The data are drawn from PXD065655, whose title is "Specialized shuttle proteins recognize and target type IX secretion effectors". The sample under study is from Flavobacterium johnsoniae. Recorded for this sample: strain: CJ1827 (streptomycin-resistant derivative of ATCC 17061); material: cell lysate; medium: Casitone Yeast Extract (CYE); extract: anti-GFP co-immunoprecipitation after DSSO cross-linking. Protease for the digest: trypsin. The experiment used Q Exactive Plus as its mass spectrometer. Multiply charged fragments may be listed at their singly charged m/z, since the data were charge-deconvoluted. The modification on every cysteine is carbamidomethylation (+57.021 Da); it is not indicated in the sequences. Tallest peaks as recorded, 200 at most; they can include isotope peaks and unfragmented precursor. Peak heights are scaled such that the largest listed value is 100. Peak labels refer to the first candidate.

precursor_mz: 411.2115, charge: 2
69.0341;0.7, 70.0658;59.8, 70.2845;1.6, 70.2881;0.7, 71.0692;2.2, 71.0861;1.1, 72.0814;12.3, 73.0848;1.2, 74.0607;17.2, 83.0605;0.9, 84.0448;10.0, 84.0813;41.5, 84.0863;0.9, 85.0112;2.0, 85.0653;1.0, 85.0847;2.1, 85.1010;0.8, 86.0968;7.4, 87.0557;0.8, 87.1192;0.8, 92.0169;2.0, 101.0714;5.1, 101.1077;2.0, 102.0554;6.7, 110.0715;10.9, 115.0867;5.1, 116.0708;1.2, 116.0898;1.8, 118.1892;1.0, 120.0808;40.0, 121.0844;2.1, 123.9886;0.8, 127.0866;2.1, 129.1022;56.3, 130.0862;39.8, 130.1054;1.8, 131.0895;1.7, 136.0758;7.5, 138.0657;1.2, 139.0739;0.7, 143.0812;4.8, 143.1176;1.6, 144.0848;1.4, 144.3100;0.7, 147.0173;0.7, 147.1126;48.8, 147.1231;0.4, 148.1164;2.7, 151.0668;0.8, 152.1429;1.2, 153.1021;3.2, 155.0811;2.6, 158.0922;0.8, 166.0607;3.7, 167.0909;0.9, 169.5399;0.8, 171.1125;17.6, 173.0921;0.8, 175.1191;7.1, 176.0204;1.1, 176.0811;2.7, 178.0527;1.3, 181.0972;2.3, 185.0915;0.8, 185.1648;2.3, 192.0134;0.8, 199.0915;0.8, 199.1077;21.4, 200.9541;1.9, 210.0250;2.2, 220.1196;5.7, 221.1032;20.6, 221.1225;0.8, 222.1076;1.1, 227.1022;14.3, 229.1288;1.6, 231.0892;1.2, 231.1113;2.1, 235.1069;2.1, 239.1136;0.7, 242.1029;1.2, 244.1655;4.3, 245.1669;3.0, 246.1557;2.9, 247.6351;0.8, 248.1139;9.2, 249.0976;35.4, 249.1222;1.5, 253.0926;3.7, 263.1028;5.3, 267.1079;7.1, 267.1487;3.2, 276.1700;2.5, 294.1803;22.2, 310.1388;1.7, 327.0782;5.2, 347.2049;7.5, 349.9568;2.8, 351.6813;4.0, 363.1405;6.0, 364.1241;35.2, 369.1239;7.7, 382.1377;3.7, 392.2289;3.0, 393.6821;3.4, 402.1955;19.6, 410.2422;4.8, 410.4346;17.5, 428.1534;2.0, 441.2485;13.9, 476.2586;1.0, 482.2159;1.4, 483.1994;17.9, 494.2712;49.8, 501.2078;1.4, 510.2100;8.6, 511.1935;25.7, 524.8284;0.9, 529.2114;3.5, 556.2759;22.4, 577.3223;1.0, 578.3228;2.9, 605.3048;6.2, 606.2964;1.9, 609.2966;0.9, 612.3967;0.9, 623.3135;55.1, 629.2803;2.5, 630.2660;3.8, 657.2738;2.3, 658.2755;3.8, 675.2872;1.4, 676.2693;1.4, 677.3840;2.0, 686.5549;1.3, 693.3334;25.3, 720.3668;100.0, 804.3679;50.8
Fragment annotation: 175.1191 y1 +R, 246.1557 y2 +A, 347.2049 y3 +T, 494.2712 y4 +F, 623.3135 y5 +E, 720.3668 y6 +P, 199.1077 b2 +TP, 158.0922 y1-NH3, 229.1288 y2-NH3, 476.2586 y4-H2O, 605.3048 y5-H2O, 351.6813 y6-H2O++, 181.0972 b2-H2O, 310.1388 b3-H2O, 74.0607 a1, 171.1125 a2, 70.0658 P immonium, 84.0448 E-H2O immonium, 102.0554 E immonium, 120.0808 F immonium, 71.0692 P immonium 13C, 121.0844 F immonium 13C
Best hit: TPEFTAR - 99%
Mods: none; Formula: C36H56N10O12; Precursor mass error: +0.6 ppm; Explained intensity: 35%; Cleavages seen: 6 of 6